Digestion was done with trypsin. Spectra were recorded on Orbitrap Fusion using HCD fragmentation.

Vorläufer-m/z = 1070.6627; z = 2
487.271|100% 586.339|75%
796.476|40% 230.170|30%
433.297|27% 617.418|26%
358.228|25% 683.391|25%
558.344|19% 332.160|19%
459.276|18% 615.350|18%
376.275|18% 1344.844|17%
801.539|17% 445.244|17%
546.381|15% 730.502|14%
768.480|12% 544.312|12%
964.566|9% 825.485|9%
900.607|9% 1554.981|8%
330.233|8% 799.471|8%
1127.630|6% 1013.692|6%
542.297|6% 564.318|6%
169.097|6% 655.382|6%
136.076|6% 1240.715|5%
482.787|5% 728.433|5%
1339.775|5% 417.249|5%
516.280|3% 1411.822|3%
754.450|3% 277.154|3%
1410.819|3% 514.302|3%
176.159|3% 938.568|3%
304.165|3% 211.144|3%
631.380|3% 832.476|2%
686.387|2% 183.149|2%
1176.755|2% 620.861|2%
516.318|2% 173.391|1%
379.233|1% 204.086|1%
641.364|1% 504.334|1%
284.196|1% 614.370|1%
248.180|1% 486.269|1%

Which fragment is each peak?
mz,ion
487.271,b2
586.339,b3
796.476,b5
230.170,intact tag
433.297,y2
617.418,y4
358.228,b1
683.391,b4
558.344,a3
332.160,internal PAY
459.276,a2
615.350,internal PAYLVA
376.275,y1
1344.844,y11
801.539,y6
445.244,internal IPAY
546.381,y3
730.502,y5
768.480,a5
544.312,internal PAYLV
964.566,b7
900.607,y7
1554.981,y13
330.233,a1
1127.630,b8
1013.692,y8
542.297,internal PIPAY
169.097,internal PA
655.382,internal PIPAYL
136.076,immonium Y
1240.715,b9
1339.775,b10
1411.822,b11 iso1
277.154,internal YL
1410.819,b11
211.144,internal PI
183.149,internal PI-CO
1176.755,y9
379.233,internal PIPA
284.196,internal LVA

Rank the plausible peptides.
(tmt)-QEVPIPAYLVAIAIGK(tmt)
Assignment confidence: 99%
Other candidates: n/a